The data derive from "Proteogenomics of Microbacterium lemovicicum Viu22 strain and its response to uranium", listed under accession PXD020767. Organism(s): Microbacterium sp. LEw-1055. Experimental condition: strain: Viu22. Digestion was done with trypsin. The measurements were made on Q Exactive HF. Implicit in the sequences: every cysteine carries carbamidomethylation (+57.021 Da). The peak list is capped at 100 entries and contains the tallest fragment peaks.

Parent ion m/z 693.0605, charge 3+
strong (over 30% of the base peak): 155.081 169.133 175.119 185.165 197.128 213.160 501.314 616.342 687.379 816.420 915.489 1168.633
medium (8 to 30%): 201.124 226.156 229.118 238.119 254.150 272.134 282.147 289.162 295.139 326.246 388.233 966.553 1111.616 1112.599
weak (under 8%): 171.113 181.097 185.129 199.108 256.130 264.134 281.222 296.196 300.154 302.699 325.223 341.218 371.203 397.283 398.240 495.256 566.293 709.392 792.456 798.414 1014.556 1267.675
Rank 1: VLIAGGPTTVGPVVEADLVNR
P(correct): 99%
Chemical formula: C92H157N25O29 | Calculated mass: 2076.1579 Da | Error: +0.8 ppm | Explained intensity: 89% | Observed mass: 2076.160 Da | Order taken from the database: V1-L2, G5-V10
What each peak is: 175.119 (y1 +R), 289.162 (y2 +N), 388.233 (y3 +V), 501.314 (y4 +L), 616.342 (y5 +D), 687.379 (y6 +A), 816.420 (y7 +E), 915.489 (y8 +V), 1014.556 (y9 +V), 1111.616 (y10 +P), 1168.633 (y11 +G), 213.160 (b2 +VL), 326.246 (b3 +I), 397.283 (b4 +A), 272.134 (y2-NH3), 371.203 (y3-NH3), 798.414 (y7-H2O), 792.456 (b9-H2O), 185.165 (a2), 155.081 (int(GP)), 169.133 (int(PV-CO)), 171.113 (int(PT-CO)), 181.097 (int(PT-H2O)), 185.129 (int(IA)), 197.128 (int(PV)), 199.108 (int(PT)), 201.124 (int(TV)), 229.118 (int(VE)), 238.119 (int(GPT-H2O)), 254.150 (int(VGP)), 256.130 (int(GPT)), 282.147 (int(PTT-H2O)), 296.196 (int(PVV)), 300.154 (int(PTT))